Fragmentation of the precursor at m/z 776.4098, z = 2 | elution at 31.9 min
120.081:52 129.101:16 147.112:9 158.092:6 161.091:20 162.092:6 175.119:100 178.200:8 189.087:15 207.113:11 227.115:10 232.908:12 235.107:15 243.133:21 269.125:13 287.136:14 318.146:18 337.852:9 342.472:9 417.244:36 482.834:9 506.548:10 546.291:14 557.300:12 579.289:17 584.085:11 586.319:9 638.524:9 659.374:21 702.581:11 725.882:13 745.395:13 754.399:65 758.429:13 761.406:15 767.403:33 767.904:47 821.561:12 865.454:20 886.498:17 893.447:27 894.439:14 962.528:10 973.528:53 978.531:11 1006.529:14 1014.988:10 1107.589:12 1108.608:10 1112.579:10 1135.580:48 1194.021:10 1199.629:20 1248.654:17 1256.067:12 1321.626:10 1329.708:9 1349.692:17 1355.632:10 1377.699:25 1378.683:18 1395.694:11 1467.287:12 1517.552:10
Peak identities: 175.12 [y(1) +R], 417.24 [y(3) +LE], 546.29 [y(4) +E], 659.37 [y(5) +L], 886.50 [y(7) +QV], 973.53 [y(8) +S], 725.88 [y(12)^2+], 189.09 [b(2) +TS], 579.29 [b(5) +FSR], 893.45 [b(8) +SQV], 1006.53 [b(9) +L], 1135.58 [b(10) +E], 1248.65 [b(11) +L], 1377.70 [b(12) +E], 158.09 [y(1)-NH3], 287.14 [y(2)-NH3], 1199.63 [y(10)-NH3], 318.15 [b(3)-H2O], 161.09 [a(2)], 865.45 [a(8)], 978.53 [a(9)], 767.40 [prec-H2O^2+], 767.90 [prec-NH3^2+], 207.11 [internal-SF-CO], 235.11 [internal-SF], 243.13 [internal-LE], 120.08 [immonium F]
Leading candidate: TSFSRSQVLELER
ID confidence: 99%
Lower-ranked matches: n/a
PTMs: none
Elemental formula: C66H110N20O23
Monoisotopic mass: 1550.8053 Da
Mass error: -0.1 ppm
Matched intensity: 60%
Bonds covered: 9 of 12
Measured neutral mass: 1550.805 Da

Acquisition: Conditions of this sample: run type: standard. Fragmentation by HCD. These are synthetic peptides, not a digest.